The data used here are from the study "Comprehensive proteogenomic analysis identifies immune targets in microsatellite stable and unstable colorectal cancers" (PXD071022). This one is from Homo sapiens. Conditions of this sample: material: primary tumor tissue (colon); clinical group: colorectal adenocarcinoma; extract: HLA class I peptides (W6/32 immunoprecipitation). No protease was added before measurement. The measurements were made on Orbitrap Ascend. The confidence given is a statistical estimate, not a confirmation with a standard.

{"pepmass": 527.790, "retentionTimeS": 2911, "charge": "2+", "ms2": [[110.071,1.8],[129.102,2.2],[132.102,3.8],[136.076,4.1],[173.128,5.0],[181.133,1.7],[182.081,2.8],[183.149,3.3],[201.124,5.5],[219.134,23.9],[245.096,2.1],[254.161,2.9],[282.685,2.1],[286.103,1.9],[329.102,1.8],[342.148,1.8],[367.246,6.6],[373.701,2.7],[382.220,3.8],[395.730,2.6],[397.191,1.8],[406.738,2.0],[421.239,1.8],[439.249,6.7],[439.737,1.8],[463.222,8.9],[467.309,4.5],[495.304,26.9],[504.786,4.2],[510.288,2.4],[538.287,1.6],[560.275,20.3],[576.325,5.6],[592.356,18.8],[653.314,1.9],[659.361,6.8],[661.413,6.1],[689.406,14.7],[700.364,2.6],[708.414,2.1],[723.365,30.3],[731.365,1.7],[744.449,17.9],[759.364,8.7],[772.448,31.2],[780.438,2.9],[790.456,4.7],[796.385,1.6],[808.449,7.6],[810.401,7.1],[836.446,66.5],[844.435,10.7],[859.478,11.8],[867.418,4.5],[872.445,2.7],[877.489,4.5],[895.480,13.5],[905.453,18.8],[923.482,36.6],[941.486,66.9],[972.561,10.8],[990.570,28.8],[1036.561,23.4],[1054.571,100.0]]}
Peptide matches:
1) LPRQPPM[Oxidation]SL - 99%
Mods: oxidation on M7
Elemental formula: C46H79N13O13S
Monoisotopic mass: 1053.5641 Da
Matched intensity: 73%
Cleavages seen: 8 of 8
From protein: Protein flightless-1 homolog (FLII, Q13045)
Residues: 882-890
Taxon: Homo sapiens
Measured neutral mass: 1053.565 Da
Order taken from the database: none
Annotation: 132.102 y1 | 183.149 a2 | 201.124 y2-H2O | 219.134 y2 | 245.096 internal PM[Oxidation] | 254.161 internal PR | 342.148 internal PPM[Oxidation] | 367.246 b3 | 382.220 internal PRQ | 463.222 y4 | 467.309 a4 | 495.304 b4 | 560.275 y5 | 576.325 internal PRQPP | 592.356 b5 | 661.413 a6 | 689.406 b6 | 723.365 internal PRQPPM[Oxidation] | 772.448 b7-CH4SO | 780.438 y7-CH4SO | 808.449 a7 | 836.446 b7 | 844.435 y7 | 859.478 b8-CH4SO | 877.489 y8-CH4SO | 895.480 a8 | 923.482 b8 | 941.486 y8 | 1054.571 precursor